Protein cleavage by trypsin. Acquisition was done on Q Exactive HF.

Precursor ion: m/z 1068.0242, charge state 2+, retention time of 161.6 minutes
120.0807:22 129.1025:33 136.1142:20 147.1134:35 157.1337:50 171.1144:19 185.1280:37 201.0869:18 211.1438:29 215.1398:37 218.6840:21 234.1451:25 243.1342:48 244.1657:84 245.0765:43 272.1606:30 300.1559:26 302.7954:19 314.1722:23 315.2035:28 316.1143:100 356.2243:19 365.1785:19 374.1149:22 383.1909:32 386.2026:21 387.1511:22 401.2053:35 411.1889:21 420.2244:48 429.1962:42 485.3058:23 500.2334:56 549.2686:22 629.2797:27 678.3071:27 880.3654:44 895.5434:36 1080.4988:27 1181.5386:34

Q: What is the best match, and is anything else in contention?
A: AIDEALELVTTVSDEEWSK
Confidence: 0.99

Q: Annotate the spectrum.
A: 129.1025 [y1-H2O], 147.1134 [y1], 157.1337 [a2], 185.1280 [b2], 234.1451 [y2], 272.1606 [a3], 300.1559 [b3], 314.1722 [EAL internal], 316.1143 [DEA internal], 401.2053 [a4], 411.1889 [b4-H2O], 420.2244 [y3], 429.1962 [b4], 500.2334 [b5], 549.2686 [y4], 678.3071 [y5], 880.3654 [y7], 1080.4988 [y9], 1181.5386 [y10]